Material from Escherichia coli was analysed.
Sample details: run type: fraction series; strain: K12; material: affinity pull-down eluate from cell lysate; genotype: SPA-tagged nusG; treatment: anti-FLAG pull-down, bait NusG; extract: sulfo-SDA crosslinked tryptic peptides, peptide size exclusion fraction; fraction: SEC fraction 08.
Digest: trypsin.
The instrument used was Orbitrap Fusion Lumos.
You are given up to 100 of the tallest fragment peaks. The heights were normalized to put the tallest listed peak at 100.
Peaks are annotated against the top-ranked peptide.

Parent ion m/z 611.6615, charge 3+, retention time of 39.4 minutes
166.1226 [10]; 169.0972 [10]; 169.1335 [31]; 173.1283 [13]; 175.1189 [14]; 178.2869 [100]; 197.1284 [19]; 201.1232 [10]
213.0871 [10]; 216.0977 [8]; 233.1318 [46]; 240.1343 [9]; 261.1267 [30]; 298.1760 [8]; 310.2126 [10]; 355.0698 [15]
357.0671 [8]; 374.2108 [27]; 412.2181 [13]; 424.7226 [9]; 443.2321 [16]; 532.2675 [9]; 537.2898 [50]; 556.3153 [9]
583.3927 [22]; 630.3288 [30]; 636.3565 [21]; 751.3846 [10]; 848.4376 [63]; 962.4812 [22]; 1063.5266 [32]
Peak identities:
y1 175.1189
y5 537.2898
y6 636.3565
y7 751.3846
y8 848.4376
y8^2 424.7226
y9 962.4812
y10 1063.5266
y10^2 532.2675
y12^2 630.3288
b2 261.1267
b3 374.2108
b2-CH4SO 197.1284
b3-CH4SO 310.2126
b4-H2O 443.2321
b5-H2O 556.3153
a2 233.1318
internal LS-CO 173.1283
internal LS 201.1232
internal PD 213.0871
internal TN 216.0977
internal SLP 298.1760
internal PVTN 412.2181
Match: M(ox)ILSLPVTNPDVPHAGR
Match confidence: 99%
Modified residues: oxidation on M1
Chemical formula: C80H133N23O24S
Theoretical neutral mass: 1831.9615 Da
Cleavages seen: 10 of 16
Protein's organism: Escherichia coli
Observed mass: 1831.963 Da
Residues whose order the peaks leave open: M1-I2, S4-L5, P6-V7, P13-G16